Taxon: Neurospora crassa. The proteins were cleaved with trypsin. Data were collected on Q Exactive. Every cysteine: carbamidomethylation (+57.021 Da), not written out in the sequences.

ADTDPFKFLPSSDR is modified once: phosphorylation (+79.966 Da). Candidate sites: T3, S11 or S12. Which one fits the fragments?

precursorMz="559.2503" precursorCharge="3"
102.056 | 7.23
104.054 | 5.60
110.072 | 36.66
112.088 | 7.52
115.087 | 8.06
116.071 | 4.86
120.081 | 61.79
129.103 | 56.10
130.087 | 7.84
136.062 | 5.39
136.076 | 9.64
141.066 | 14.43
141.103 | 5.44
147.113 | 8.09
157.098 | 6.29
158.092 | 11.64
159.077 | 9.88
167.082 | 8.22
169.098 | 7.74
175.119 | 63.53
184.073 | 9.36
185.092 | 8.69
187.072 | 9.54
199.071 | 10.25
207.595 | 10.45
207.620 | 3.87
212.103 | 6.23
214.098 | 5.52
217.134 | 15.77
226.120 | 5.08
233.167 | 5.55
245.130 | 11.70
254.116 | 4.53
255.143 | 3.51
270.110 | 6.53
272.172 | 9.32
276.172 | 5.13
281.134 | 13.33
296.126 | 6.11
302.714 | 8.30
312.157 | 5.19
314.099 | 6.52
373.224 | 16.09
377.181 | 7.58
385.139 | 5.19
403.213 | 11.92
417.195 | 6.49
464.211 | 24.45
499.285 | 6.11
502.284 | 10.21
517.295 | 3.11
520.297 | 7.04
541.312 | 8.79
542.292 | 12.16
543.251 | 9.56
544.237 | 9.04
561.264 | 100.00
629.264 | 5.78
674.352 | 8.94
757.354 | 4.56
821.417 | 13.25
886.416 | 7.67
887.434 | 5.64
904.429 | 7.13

Ion evidence (y5++ at 281.134, y4 at 464.211 and y5 at 561.264) fits T3, not S11. y5++ at 281.134, y4 at 464.211 and y5 at 561.264 will fit T3 but will not fit S12. The peptide is ADT[+79.9663]DPFKFLPSSDR, with the modification on T3.

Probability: 99%
Labelled peaks: {"112.088": "Imm-R-NH3", "120.081": "Imm-F", "157.098": "internal PS-CO", "158.092": "y1-NH3", "159.077": "a2", "167.082": "internal PS-H2O", "175.119": "y1", "185.092": "internal PS", "187.072": "b2", "217.134": "internal PF-CO", "245.130": "internal PF", "270.110": "b3-H3PO4", "276.172": "internal FK", "281.134": "y5++", "373.224": "internal PFK", "377.181": "y3", "385.139": "b4-H3PO4", "464.211": "y4", "520.297": "internal PFKF", "543.251": "y5-H2O", "544.237": "y5-NH3", "561.264": "y5", "629.264": "b6-H3PO4", "674.352": "y6", "757.354": "b7-H3PO4", "821.417": "y7", "904.429": "b8-H3PO4"}